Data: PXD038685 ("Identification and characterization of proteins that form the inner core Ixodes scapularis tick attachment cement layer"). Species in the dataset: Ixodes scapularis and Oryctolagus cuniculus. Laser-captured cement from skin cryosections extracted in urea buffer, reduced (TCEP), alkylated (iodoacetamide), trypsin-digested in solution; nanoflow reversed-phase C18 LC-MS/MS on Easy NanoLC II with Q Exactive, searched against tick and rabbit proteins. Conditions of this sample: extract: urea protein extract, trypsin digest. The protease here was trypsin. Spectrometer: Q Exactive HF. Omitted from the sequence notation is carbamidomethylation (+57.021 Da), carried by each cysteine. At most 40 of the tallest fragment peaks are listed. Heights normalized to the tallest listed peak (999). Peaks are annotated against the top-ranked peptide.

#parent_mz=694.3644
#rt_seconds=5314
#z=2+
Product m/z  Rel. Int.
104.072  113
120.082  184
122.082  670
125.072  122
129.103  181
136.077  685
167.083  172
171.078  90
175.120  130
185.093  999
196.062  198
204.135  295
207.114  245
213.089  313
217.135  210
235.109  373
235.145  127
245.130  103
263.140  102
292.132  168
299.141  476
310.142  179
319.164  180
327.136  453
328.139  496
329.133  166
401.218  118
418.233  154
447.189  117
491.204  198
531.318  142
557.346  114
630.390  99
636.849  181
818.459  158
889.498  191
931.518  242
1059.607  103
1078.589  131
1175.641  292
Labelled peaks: 175.12 -> y_1 | 557.35 -> y_5 | 818.46 -> y_7 | 889.50 -> y_8 | 1059.61 -> y_10 | 329.13 -> b_3 | 401.22 -> y_7-NH3++ | 120.08 -> imm(F)
Proposed peptides:
#1 CPAGLAFNPTALR [0.90]
PTMs: only the fixed ones
Backbone bonds with an ion: 5 of 12
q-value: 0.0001
Source protein: Vesicle coat complex COPII, subunit SFB3, putative (IscW_ISCW013027, B7QE79)
Residues the ladder does not order: C1-A3, G4-L5, F7-N8, P9-L12